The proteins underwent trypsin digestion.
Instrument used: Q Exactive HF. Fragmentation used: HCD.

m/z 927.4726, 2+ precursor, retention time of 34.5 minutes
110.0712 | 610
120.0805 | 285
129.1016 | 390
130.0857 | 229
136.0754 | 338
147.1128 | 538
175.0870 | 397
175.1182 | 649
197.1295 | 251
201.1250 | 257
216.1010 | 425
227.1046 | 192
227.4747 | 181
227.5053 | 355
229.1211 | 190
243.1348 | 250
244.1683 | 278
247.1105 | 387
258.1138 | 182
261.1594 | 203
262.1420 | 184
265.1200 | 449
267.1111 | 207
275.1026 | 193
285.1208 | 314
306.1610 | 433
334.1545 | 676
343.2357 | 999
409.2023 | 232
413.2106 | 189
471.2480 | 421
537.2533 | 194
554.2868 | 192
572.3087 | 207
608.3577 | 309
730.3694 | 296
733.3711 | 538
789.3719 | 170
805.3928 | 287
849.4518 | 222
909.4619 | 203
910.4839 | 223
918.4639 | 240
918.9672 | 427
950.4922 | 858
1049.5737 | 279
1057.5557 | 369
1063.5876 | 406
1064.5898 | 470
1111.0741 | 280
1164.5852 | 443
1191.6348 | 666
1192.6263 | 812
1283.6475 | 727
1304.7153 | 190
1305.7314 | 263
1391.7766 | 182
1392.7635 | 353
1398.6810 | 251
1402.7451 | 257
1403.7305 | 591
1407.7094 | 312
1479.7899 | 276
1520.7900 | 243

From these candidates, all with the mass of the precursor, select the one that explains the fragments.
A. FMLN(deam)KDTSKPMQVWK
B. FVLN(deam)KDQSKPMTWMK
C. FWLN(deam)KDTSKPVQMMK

Answer: C (FWLN(deam)KDTSKPVQMMK). Per candidate, the matched b and y ions number 1 for A, 1 for B and 8 for C.

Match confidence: very high, 98%
Ion assignments: 147.1128 is y1+, 537.2533 is y4+, 733.3711 is y6+, 1164.5852 is y10+, 1407.7094 is y12+, 1520.7900 is y13+, 334.1545 is b2+, 805.3928 is b6+, 129.1016 is y1-H2O+, 130.0857 is y1-NH3+, 306.1610 is a2+, 918.4639 is precursor-H2O++, 918.9672 is precursor-NH3++, 120.0805 is Imm-F